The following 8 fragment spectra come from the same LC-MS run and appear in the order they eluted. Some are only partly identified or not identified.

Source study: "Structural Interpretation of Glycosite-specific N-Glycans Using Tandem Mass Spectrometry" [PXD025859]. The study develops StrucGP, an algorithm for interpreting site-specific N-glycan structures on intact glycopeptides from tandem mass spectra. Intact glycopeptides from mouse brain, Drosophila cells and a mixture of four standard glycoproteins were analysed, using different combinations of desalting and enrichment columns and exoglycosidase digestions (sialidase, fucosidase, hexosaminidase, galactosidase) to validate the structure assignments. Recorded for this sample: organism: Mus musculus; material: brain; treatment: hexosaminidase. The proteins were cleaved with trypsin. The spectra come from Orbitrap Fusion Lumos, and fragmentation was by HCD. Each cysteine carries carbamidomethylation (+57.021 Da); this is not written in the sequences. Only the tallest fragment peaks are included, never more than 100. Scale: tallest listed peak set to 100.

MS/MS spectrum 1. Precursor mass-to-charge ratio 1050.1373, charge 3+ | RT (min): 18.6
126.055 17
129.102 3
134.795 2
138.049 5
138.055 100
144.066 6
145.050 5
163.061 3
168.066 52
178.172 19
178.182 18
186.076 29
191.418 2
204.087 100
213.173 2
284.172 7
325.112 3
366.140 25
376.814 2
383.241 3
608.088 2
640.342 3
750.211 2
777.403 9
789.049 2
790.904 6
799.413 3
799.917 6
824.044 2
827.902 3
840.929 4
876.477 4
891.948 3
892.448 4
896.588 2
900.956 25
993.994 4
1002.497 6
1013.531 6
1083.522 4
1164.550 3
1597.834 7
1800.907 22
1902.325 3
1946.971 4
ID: VGNNTVHVHQEVHK, glycosylated (about 1550 Da of glycan, composition uncertain), taking the precursor as the M+1 isotope peak
Confidence in the match: fairly high
Other possibilities: none found
Matched peaks: {"y2": 284.172, "y3": 383.241, "y5": 640.342, "y6": 777.403, "y7": 876.477, "y8": 1013.531, "a2": 129.102, "HexNAc fragment oxonium": 138.055, "HexNAc fragment oxonium": 144.066, "HexNAc-2H2O oxonium": 168.066, "HexNAc-H2O oxonium": 186.076, "HexNAc oxonium": 204.087, "HexHexNAc oxonium": 366.140, "Y0++": 799.413, "Y1++": 900.956, "Y2++": 1002.497, "Y3++": 1083.522, "Y4++": 1164.550, "Y0": 1597.834, "Y1": 1800.907, "Y1+Fuc": 1946.971}

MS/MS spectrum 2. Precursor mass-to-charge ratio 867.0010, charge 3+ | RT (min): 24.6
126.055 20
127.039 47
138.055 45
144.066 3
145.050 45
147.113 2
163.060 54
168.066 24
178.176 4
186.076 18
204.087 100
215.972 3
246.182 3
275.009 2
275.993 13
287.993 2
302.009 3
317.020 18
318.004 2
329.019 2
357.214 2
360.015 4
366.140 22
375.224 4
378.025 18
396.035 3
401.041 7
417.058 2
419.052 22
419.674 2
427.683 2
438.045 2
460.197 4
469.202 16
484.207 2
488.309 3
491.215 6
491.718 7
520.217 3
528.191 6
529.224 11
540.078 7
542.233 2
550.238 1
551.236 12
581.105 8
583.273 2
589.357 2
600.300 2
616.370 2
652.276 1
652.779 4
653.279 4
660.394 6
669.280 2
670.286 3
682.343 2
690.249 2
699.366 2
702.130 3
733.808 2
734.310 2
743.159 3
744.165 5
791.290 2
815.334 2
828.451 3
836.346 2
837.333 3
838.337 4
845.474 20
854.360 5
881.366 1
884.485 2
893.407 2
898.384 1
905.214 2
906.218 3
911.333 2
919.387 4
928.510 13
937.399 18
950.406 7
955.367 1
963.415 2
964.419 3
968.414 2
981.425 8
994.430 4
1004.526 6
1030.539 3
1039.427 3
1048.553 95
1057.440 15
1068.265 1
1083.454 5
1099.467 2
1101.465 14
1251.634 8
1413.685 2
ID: no confident match

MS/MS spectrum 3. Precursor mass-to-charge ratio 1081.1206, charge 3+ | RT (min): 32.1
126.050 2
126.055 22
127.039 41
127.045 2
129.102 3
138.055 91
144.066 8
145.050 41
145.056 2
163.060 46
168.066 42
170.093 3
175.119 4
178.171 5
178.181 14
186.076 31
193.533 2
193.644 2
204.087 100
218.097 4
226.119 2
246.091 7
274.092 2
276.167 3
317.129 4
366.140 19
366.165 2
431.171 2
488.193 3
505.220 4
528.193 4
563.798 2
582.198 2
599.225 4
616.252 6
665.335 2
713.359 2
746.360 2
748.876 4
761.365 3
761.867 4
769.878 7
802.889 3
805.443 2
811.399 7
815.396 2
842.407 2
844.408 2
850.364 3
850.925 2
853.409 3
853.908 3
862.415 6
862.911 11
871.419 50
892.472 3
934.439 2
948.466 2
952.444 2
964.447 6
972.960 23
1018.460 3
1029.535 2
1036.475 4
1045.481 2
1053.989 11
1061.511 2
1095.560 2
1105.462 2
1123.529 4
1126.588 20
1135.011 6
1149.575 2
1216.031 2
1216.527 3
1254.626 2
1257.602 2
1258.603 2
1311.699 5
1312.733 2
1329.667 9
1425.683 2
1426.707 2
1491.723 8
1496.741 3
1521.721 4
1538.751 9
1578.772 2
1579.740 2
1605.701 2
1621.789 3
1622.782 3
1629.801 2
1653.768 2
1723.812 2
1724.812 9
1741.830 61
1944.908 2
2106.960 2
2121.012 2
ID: NMANGQPHSVN(+1702.58)ITR
Confidence in the match: fairly high
Other possibilities: none found
Intensity explained: 58%
Order not fixed by the main ion series: N1-M2, P7-H8, S9-I12
Matched peaks: {"y1": 175.119, "y2": 276.167, "b2": 246.091, "b3": 317.129, "b4": 431.171, "b5": 488.193, "b6": 616.252, "b8": 850.364, "b6-NH3": 599.225, "b10-H2O": 1018.460, "a2": 218.097, "HexNAc fragment oxonium": 138.055, "HexNAc fragment oxonium": 144.066, "HexNAc-2H2O oxonium": 168.066, "HexNAc-H2O oxonium": 186.076, "HexNAc oxonium": 204.087, "HexHexNAc oxonium": 366.140, "Hex2HexNAc oxonium": 528.193, "Y0++": 769.878, "Y1++": 871.419, "Y2++": 972.960, "Y3++": 1053.989, "Y4++": 1135.011, "Y5++": 1216.031, "Y0": 1538.751, "Y1": 1741.830, "Y2": 1944.908, "Y3": 2106.960, "int. QP": 226.119, "Y5++ iso1": 1216.527}

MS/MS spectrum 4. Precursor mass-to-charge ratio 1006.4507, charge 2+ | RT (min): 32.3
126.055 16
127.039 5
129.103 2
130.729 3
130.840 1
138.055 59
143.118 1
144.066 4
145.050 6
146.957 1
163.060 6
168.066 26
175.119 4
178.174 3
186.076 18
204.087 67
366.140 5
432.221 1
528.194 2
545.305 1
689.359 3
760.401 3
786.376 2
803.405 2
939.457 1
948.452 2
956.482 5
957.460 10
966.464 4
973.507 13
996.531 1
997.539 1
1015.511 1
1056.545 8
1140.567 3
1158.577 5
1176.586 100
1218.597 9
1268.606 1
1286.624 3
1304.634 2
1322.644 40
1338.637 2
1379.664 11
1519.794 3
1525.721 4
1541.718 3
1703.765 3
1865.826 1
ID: GLN(+1038.38)GSLQER
Confidence in the match: fairly high
Other possibilities: none found
Intensity explained: 77%
Order not fixed by the main ion series: G1-L2, G4-S5, Q7-E8
Matched peaks: {"y1": 175.119, "y3": 432.221, "y4": 545.305, "y6": 689.359, "y7": 803.405, "y7-NH3": 786.376, "a2": 143.118, "HexNAc fragment oxonium": 138.055, "HexNAc fragment oxonium": 144.066, "HexNAc-2H2O oxonium": 168.066, "HexNAc-H2O oxonium": 186.076, "HexNAc oxonium": 204.087, "HexHexNAc oxonium": 366.140, "Hex2HexNAc oxonium": 528.194, "Y0": 973.507, "Y1": 1176.586, "Y1+Fuc": 1322.644, "Y2": 1379.664, "Y2+Fuc": 1525.721, "Y3": 1541.718, "Y4": 1703.765, "Y5": 1865.826}

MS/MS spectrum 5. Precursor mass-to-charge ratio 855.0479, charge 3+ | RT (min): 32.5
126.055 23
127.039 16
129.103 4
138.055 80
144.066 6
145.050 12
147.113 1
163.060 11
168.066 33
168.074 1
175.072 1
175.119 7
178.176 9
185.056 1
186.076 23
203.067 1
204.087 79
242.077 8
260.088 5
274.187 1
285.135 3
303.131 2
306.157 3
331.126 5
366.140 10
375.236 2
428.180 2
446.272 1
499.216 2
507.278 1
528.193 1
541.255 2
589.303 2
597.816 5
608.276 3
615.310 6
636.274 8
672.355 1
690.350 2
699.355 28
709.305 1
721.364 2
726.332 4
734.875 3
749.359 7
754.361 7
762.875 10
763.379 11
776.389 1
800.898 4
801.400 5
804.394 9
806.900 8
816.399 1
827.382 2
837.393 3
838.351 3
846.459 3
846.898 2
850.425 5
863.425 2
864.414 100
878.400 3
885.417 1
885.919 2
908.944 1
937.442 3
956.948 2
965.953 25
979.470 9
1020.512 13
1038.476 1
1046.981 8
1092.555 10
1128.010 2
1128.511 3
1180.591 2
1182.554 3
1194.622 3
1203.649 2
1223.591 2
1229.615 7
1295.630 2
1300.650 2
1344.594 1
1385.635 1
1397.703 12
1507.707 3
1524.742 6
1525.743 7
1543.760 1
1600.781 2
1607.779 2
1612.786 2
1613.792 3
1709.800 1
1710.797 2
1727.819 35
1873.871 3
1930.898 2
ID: DSGAPAHLESN(+1038.38)ATVR
Confidence in the match: fairly high
Other possibilities: none found
Intensity explained: 66%
Order not fixed by the main ion series: D1-S2, S10-N11
Matched peaks: {"y1": 175.119, "y2": 274.187, "y3": 375.236, "y4": 446.272, "y7": 776.389, "y11": 1194.622, "y11++": 597.816, "b2": 203.067, "b3": 260.088, "b4": 331.126, "b5": 428.180, "b6": 499.216, "b7": 636.274, "b8": 749.359, "b9": 878.400, "y11-NH3++": 589.303, "b2-H2O": 185.056, "b3-H2O": 242.077, "a2": 175.072, "a4": 303.131, "a7": 608.276, "a8": 721.364, "HexNAc fragment oxonium": 138.055, "HexNAc fragment oxonium": 144.066, "HexNAc-2H2O oxonium": 168.066, "HexNAc-H2O oxonium": 186.076, "HexNAc oxonium": 204.087, "HexHexNAc oxonium": 366.140, "Hex2HexNAc oxonium": 528.193, "Y0++": 762.875, "Y1++": 864.414, "Y1+Fuc++": 937.442, "Y2++": 965.953, "Y3++": 1046.981, "Y4++": 1128.010, "Y0": 1524.742, "Y1": 1727.819, "Y1+Fuc": 1873.871, "Y2": 1930.898, "int. PAH": 306.157, "Y0++ iso1": 763.379, "Y4++ iso1": 1128.511, "Y0 iso1": 1525.743}

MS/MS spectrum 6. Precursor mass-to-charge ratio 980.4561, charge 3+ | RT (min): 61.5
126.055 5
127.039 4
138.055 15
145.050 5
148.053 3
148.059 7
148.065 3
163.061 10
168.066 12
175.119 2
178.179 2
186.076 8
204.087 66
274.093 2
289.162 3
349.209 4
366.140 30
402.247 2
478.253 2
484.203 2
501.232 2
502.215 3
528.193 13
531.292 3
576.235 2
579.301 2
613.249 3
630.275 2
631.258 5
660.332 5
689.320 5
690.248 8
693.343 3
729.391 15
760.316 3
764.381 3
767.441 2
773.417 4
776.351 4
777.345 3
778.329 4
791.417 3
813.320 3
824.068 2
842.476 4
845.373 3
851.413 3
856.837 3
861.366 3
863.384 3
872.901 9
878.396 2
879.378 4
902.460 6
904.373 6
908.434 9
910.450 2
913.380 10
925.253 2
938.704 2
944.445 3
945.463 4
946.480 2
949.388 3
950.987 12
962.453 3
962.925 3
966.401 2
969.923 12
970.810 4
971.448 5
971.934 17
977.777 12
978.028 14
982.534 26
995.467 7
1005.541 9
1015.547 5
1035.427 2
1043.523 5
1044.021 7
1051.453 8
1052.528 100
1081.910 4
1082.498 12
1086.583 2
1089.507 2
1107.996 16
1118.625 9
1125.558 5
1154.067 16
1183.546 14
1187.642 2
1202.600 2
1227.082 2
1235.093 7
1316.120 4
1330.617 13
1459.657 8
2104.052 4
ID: TLAGEN(+1038.38)QTALEIEELNR
Confidence in the match: fairly high
Other possibilities: none found
Intensity explained: 44%
Protein match: Laminin subunit gamma-1 (Lamc1, P02468)
Order not fixed by the main ion series: T1-T8
Matched peaks: {"y1": 175.119, "y2": 289.162, "y3": 402.247, "y4": 531.292, "y5": 660.332, "y6": 773.417, "y7": 902.460, "y8": 1015.547, "y9": 1086.583, "HexNAc fragment oxonium": 138.055, "HexNAc-2H2O oxonium": 168.066, "HexNAc-H2O oxonium": 186.076, "HexNAc oxonium": 204.087, "HexHexNAc oxonium": 366.140, "Hex2HexNAc oxonium": 528.193, "Y0++": 950.987, "Y1++": 1052.528, "Y1+Fuc++": 1125.558, "Y2++": 1154.067, "Y3++": 1235.093, "Y4++": 1316.120, "Y1": 2104.052}

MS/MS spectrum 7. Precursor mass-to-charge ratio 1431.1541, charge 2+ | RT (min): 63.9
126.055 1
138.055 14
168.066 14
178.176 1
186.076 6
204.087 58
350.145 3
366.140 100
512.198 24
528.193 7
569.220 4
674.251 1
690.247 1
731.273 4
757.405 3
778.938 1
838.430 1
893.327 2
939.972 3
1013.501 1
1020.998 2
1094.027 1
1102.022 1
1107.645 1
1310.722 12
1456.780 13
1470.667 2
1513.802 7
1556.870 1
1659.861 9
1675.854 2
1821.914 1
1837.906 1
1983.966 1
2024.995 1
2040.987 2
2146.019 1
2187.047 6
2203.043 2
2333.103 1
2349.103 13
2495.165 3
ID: unassigned

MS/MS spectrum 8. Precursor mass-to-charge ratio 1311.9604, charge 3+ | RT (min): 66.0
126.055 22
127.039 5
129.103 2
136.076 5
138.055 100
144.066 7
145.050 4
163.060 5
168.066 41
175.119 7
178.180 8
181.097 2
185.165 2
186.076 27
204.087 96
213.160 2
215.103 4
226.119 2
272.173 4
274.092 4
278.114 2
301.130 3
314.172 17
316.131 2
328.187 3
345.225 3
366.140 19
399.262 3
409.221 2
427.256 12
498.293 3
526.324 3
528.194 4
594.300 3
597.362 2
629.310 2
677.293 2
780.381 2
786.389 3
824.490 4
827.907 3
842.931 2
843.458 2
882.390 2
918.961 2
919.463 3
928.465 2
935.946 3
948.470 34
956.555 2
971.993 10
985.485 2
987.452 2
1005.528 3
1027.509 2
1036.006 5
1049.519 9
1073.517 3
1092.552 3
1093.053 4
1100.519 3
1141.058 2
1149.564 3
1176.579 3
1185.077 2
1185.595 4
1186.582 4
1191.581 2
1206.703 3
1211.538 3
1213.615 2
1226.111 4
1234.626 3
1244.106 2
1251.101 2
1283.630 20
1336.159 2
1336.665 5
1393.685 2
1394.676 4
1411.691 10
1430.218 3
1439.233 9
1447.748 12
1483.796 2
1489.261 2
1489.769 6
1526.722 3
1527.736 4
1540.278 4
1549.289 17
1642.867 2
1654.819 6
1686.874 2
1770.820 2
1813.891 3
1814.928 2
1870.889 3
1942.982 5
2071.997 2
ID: VDVIVANLTVTDKDQPHTPAWNAAYR, glycosylated (about 1038 Da of glycan, composition uncertain), taking the precursor as the M+1 isotope peak
Confidence in the match: fairly high
Other possibilities: none found
Matched peaks: {"y1": 175.119, "y3": 409.221, "y5": 594.300, "y6": 780.381, "y8": 948.470, "y9": 1049.519, "y10": 1186.582, "y11": 1283.630, "y12": 1411.691, "y13": 1526.722, "y14": 1654.819, "y14++": 827.907, "y16": 1870.889, "y16++": 935.946, "y17++": 985.485, "y18++": 1036.006, "y19++": 1092.552, "y20++": 1149.564, "y21++": 1185.077, "y22++": 1234.626, "b2": 215.103, "b3": 314.172, "b4": 427.256, "b5": 526.324, "b6": 597.362, "b8": 824.490, "b14": 1483.796, "y12-H2O": 1393.685, "y20-NH3++": 1141.058, "y21-NH3++": 1176.579, "y22-NH3++": 1226.111, "a4": 399.262, "HexNAc fragment oxonium": 138.055, "HexNAc fragment oxonium": 144.066, "HexNAc-2H2O oxonium": 168.066, "HexNAc-H2O oxonium": 186.076, "HexNAc oxonium": 204.087, "HexHexNAc oxonium": 366.140, "Hex2HexNAc oxonium": 528.194, "Y0++": 1447.748, "Y1++": 1549.289, "int. VI-CO": 185.165, "int. VI": 213.160, "int. QP": 226.119, "int. WN": 301.130, "int. DVI": 328.187, "immonium Y": 136.076, "y19++ iso1": 1093.053, "y13 iso1": 1527.736}